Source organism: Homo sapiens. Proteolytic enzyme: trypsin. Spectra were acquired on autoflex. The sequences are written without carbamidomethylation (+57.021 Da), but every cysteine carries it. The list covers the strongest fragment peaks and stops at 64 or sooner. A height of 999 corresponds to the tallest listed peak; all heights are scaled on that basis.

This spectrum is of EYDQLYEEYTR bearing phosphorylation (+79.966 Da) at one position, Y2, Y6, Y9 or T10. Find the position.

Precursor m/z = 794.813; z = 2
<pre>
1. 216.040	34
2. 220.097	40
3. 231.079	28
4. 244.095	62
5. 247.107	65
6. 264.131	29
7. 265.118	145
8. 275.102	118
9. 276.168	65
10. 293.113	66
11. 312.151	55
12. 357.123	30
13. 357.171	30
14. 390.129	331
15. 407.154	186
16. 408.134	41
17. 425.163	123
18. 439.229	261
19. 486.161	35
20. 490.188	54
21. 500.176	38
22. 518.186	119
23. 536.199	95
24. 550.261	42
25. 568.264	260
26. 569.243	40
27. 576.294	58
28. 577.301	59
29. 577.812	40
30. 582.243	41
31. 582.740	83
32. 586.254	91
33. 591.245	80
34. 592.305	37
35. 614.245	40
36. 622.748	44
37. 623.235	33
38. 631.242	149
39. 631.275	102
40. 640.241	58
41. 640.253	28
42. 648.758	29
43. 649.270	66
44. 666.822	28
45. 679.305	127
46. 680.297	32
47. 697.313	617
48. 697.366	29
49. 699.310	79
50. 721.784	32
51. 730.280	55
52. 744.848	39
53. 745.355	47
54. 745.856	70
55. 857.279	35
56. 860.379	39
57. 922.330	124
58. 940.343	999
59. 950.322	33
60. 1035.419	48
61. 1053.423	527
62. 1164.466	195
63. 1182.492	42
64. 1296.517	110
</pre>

The peptide is EYDQLY[Phospho]EEYTR, with the modification on Y6. A modification at Y6 accounts for y_3 at 439.229, y_4 at 568.264 and y_5 at 697.313, whereas one at Y9 does not. The fragment evidence, y_6 at 940.343, y_7 at 1053.423 and y_9 at 1296.517, agrees with Y6 but not with Y2. A modification at Y6 accounts for y_3 at 439.229, y_4 at 568.264 and y_5 at 697.313, whereas one at T10 does not.

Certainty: 0.99
What each peak is:
216.040: immonium Y(ph)
265.118: a_2
275.102: b_2-H2O
276.168: y_2
293.113: b_2
390.129: b_3-H2O
407.154: YDQ internal
408.134: b_3
439.229: y_3
486.161: LY[Phospho]E internal
518.186: b_4-H2O
536.199: b_4
550.261: y_4-H2O
568.264: y_4
582.243: y_8-H2O^2+
582.740: y_8-NH3^2+
591.245: y_8^2+
631.275: b_5-H2O
640.253: y_9-NH3^2+
648.758: y_9^2+
649.270: b_5
679.305: y_5-H2O
680.297: y_5-NH3
697.313: y_5
721.784: y_10-NH3^2+
730.280: y_10^2+
922.330: y_6-H2O
940.343: y_6
1035.419: y_7-H2O
1053.423: y_7
1164.466: y_8-NH3
1296.517: y_9